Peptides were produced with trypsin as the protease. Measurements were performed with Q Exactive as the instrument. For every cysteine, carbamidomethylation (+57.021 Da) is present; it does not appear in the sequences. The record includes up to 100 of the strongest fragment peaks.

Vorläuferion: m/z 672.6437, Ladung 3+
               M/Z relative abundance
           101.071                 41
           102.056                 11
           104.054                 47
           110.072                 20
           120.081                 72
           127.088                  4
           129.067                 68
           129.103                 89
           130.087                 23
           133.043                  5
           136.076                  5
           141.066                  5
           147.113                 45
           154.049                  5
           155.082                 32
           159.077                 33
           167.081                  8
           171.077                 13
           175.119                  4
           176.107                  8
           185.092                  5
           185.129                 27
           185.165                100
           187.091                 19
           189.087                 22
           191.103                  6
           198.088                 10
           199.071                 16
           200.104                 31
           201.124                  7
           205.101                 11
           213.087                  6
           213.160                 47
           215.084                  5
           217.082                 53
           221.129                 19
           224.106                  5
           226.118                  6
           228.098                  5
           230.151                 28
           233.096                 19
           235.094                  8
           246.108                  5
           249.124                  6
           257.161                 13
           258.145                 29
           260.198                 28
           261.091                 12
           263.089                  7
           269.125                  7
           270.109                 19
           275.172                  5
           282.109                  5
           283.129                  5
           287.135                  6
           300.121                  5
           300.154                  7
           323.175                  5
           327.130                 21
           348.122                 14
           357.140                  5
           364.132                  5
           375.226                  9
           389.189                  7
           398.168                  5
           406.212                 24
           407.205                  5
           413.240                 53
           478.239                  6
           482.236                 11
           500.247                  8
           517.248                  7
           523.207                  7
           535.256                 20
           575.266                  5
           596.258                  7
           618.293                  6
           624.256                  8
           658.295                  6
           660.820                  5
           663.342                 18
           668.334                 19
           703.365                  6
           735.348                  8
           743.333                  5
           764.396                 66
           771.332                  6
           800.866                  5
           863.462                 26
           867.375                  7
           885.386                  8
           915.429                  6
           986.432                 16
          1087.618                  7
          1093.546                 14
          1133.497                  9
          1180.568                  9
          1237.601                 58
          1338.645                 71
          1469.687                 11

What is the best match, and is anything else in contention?
AGASEMMTGSTEVTKEMQK [99%]

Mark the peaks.
y1 = 147.113 | y2 = 275.172 | y3 = 406.212 | y4 = 535.256 | y5 = 663.342 | y6 = 764.396 | y7 = 863.462 | y9 = 1093.546 | y10 = 1180.568 | y11 = 1237.601 | y12 = 1338.645 | y13 = 1469.687 | y13++ = 735.348 | y14++ = 800.866 | b2 = 129.067 | b3 = 200.104 | b4 = 287.135 | y1-H2O = 129.103 | y1-NH3 = 130.087 | y2-H2O = 257.161 | y2-NH3 = 258.145 | y3-NH3 = 389.189 | y4-H2O = 517.248 | y5-H2O++ = 323.175 | y12-H2O++ = 660.820 | b4-H2O = 269.125 | b5-H2O = 398.168 | a2 = 101.071 | TGS-H2O internal = 228.098 | TGS internal = 246.108 | SEM internal = 348.122 | MMT internal = 364.132 | imm. E = 102.056 | imm. M = 104.054
Likely co-fragmented peptide: LVFTGCPAHTATA, 2+, precursor 673.33. Ions: y2 = 191.103 | b2 = 213.160 | y5 = 500.247 | y7 = 668.334 | y9 = 885.386 | y10 = 986.432 | y11 = 1133.497